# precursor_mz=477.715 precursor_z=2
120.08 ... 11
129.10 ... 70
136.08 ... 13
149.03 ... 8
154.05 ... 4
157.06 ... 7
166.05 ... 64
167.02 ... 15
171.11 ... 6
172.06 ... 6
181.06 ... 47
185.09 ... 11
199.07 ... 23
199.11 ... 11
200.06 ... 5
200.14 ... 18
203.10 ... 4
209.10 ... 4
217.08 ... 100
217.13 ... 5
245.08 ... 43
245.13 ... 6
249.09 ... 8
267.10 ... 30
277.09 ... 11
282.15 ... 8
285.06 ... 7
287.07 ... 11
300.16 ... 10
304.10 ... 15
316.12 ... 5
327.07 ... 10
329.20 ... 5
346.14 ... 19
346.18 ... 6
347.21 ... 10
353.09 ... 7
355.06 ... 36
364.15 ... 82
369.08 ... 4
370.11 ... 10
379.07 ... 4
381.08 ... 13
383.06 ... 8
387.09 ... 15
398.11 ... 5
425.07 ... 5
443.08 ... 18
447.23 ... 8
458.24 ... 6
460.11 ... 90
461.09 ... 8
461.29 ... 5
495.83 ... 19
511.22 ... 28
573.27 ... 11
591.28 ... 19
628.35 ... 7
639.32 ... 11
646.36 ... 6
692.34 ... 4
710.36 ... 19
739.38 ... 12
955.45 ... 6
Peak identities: 166.05 y1; 267.10 y2; 364.15 y3; 511.22 y4; 639.32 y5; 710.36 y6; 245.08 b2; 316.12 b3; 591.28 b5; 203.10 y2-CH4SO; 249.09 y2-H2O; 300.16 y3-CH4SO; 346.14 y3-H2O; 447.23 y4-CH4SO; 646.36 y6-CH4SO; 692.34 y6-H2O; 573.27 b5-H2O; 217.08 a2; 171.11 PT-CO internal; 199.11 PT internal; 200.14 AK internal; 217.13 FP-CO internal; 245.13 FP internal; 346.18 FPT internal; 347.21 AKF internal; 120.08 F immonium
Assignment: DEAKFPTM(+15.99), firm
Modifications: oxidation on M8; Calculated monoisotopic mass: 953.4164 Da; Matched intensity: 49%; Cleavages seen: 6 of 7; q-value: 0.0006; From protein: Protein kinase C delta type (PRKCD, Q05655); Taxon: Homo sapiens; Order taken from the database: D1-E2

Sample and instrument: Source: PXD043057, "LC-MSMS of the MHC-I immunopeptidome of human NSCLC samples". Species of origin: Homo sapiens. Recorded for this sample: material: lung tumor tissue; clinical group: non-small cell lung carcinoma; extract: MHC class I immunoprecipitation (W6/32), eluted peptides. Enzyme: none (no digestion step). The peptides were measured on orbitrap.